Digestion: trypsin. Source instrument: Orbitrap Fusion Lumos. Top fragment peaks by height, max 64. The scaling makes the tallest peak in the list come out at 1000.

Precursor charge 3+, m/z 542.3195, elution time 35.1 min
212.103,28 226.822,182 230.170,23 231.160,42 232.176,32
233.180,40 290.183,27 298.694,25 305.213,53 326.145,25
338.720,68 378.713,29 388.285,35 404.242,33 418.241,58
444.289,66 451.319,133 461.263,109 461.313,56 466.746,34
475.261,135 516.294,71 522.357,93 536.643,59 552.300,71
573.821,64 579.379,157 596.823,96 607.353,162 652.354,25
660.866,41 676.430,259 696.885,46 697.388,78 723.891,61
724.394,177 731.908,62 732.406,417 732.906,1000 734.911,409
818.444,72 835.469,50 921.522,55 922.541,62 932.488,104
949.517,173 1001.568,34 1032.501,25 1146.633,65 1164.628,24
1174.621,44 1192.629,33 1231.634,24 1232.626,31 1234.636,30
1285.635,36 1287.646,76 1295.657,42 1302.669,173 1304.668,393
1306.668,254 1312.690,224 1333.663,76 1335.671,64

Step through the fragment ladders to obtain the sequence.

Converting the precursor at m/z 542.3195 (3+) to neutral mass gives 1623.937 Da.

Here is the y series, read from the C-terminus and starting from water plus a proton (19.018):
y1 451.319: +432.301 = K(+304.21)
y2 522.357: +71.038 = A
y3 579.379: +57.022 = G
y4 676.430: +97.051 = P
y 1001.568: +325.138 = a gap of unknown composition
y 1164.628: +163.060 = Y
Beyond the last y ion, up to the whole peptide (MH+): 460.32 = R with the terminal +304.21

b series, N-terminal end first, starting from the mass of a proton (1.007):
b1 461.313: +460.306 = R with the terminal +304.21
b 835.469: +374.156 = a gap of unknown composition
b 949.517: +114.048 = N
b 1174.621: +225.104 = a gap (could be P + Q, in either order)
From the final b ion to the full peptide (MH+, water subtracted): 432.31 = K(+304.21)

b 835.469 plus y 1001.568 differs from the neutral mass plus two protons by 211.09 = a gap (could be N + P, in either order)

So far the sequence reads (+304.21)-RY(211.09 Da)NPGAK(+304.21), with masses in place of the unread parts.

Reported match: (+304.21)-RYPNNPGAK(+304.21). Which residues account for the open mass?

- PN: calculated 211.096, observed 211.09
Peptide mass: 1623.934 Da (calculated).

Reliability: secure
What each peak is:
- 676.430: y4
- 949.517: b5
- 607.353: b2-NH3
- 579.379: y3
- 475.261: b5++
- 451.319: y1
- 932.488: b5-NH3
- 522.357: y2
- 818.444: b4-NH3
- 552.300: b7++
- 338.720: y4++
- 1146.633: a8
- 536.643: p-NH3+++
- 418.241: b4++
- 461.313: b1
- 921.522: a5
- 305.213: tag ion
- 835.469: b4
- 1174.621: b8
- 231.160: b1++
- 466.746: b5-NH3++
- 1001.568: y7
- 326.145: internal PNN
- 1164.628: y8